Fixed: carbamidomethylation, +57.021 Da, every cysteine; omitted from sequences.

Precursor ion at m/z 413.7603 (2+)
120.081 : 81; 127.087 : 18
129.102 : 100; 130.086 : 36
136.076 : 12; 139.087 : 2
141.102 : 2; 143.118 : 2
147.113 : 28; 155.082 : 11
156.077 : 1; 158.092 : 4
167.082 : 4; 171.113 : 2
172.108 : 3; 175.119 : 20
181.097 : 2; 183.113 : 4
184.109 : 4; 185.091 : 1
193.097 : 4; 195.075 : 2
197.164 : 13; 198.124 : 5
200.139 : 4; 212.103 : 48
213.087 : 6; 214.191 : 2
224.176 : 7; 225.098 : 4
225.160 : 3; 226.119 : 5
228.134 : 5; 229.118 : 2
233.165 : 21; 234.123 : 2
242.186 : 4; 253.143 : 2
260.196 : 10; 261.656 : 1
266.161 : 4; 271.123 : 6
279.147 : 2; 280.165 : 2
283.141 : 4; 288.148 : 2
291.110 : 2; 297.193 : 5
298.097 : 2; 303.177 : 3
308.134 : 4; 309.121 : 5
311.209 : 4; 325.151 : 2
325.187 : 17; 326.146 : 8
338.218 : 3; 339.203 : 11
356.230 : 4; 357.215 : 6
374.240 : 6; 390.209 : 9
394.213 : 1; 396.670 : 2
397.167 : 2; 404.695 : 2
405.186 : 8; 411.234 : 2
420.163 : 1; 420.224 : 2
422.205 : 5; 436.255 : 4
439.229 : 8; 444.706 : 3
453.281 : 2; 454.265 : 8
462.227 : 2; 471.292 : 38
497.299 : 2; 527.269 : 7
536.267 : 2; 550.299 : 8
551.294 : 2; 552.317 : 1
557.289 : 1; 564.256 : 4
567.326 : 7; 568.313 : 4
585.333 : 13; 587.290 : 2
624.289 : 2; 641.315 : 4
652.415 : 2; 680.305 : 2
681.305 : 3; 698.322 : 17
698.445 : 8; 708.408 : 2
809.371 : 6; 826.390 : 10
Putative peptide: KLNPNIK (secure)
Bonds covered: 5 of 6; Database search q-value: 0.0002; Neutral mass: 825.506 Da; Residues the ladder does not order: K1-L2
Ion assignments: {"129.102": "y1-H2O", "130.086": "y1-NH3", "147.113": "y1", "214.191": "a2", "224.176": "b2-H2O", "225.160": "b2-NH3", "242.186": "b2", "260.196": "y2", "325.187": "internal-LNP", "326.146": "internal-NPN", "338.218": "b3-H2O", "339.203": "b3-NH3", "356.230": "b3", "357.215": "y3-NH3", "374.240": "y3", "436.255": "b4-NH3", "439.229": "internal-LNPN", "453.281": "b4", "454.265": "y4-NH3", "471.292": "y4", "550.299": "b5-NH3", "567.326": "b5", "568.313": "y5-NH3", "585.333": "y5"}

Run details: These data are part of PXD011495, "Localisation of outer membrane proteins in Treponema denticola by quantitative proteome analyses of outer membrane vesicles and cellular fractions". Material from Treponema denticola ATCC 35405 was analysed. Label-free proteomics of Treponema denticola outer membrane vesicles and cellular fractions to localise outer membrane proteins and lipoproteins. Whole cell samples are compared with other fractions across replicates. Conditions of this sample: strain: ATCC 35405. Proteins were subjected to digestion with trypsin. Measured on Q Exactive.